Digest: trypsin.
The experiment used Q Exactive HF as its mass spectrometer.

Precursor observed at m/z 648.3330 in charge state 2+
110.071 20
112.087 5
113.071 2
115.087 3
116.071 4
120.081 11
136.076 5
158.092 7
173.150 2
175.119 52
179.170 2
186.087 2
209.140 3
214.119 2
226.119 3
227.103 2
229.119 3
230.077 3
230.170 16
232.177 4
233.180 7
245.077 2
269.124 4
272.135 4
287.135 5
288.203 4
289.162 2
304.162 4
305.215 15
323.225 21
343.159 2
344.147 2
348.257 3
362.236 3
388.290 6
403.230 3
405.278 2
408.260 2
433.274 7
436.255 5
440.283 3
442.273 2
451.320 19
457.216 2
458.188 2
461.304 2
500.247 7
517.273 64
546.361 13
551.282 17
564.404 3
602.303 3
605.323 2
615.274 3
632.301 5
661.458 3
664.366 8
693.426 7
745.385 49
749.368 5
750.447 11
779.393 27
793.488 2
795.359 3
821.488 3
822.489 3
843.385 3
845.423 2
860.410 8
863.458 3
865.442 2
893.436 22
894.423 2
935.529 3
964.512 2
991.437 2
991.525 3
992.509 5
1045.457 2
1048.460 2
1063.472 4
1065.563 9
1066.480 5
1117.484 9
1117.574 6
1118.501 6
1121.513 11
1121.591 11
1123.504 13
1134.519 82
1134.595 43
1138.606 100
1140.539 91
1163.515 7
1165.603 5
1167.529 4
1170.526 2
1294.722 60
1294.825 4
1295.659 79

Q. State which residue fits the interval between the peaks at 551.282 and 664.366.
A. gap=113.084; residue=leucine or isoleucine (L/I); residue mass=113.084

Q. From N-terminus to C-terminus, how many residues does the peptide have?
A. It has 8 residues.

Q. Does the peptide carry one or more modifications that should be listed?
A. Yes, it carries a TMTpro tag on the N-terminus.

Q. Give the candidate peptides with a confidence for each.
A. [+304.2071]-MDIDNVER
Assignment confidence: 0.99
Competing matches: n/a

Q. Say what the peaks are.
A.
y1	175.119
y2	304.162
y3	403.230
y4	517.273
y5	632.301
y6	745.385
y7	860.410
b1	436.255
b2	551.282
b3	664.366
b4	779.393
b5	893.436
b6	992.509
y1-NH3	158.092
y2-NH3	287.135
y4-NH3	500.247
y5-NH3	615.274
y7-NH3	843.385
a1	408.260
a5	865.442
a6	964.512
prec	1295.659
internal-IDN	343.159
internal-DID	344.147
internal-DIDN	458.188
R-NH3 immonium	112.087
whole tag	305.215
Likely co-fragmented peptide: [+304.2071]-GALFGANANR (2+, m/z 647.86): y2 289.162, b2 433.274, b3 546.361, y6 602.303, b4 693.426, y7 749.368, b5 750.447, b6 821.488, b7 935.529